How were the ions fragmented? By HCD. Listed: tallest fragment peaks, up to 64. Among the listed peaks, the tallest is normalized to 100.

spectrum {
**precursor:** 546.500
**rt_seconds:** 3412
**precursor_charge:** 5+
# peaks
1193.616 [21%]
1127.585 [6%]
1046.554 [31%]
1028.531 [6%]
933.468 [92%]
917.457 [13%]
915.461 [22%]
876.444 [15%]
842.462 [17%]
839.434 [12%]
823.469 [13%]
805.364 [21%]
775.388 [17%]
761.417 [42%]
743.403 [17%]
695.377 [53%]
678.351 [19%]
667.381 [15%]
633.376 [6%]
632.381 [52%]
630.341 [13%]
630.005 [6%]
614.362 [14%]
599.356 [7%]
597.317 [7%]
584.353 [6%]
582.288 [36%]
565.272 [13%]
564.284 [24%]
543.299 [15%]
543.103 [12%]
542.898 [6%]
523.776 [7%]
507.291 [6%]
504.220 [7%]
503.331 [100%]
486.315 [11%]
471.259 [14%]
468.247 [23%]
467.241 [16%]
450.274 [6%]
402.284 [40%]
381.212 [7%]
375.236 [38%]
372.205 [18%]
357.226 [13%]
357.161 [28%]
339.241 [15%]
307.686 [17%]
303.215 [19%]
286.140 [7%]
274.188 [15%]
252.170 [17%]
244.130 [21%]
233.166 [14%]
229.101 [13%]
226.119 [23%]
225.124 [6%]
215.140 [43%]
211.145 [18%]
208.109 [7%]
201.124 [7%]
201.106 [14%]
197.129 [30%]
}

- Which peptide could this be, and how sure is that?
  ELDKNLKPIKPMQFLGDEETVRK (very high, 99%)

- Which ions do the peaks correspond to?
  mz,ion
201.11,int. PM-CO
201.12,int. TV
211.15,int. PI
215.14,a2
225.12,b2-H2O
229.10,int. PM
244.13,int. DK
252.17,y4++
286.14,int. LGD
303.22,y2
307.69,y5-H2O++
339.24,int. LKP
357.16,int. PMQ
357.23,int. TVR
372.21,y6-H2O++
381.21,y6++
402.28,y3
467.24,y8++
468.25,b4-H2O
471.26,int. LDKN
503.33,y4
523.78,y9++
542.90,parent-H2O^5
543.10,parent-NH3^5
543.30,parent-NH3^5 13C
582.29,b5-H2O
597.32,y10++
614.36,y5-H2O
630.01,y16+++
630.34,y16+++ 13C
632.38,y5
695.38,b6-H2O
743.40,y6-H2O
761.42,y6
775.39,y13++
823.47,b7-H2O
839.43,y14++
876.44,y7
915.46,y8-H2O
933.47,y8
1028.53,y9-H2O
1046.55,y9
1193.62,y10

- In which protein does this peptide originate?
  Phosphoglycerate mutase 1 (PGAM1, P18669), residues 219 to 241.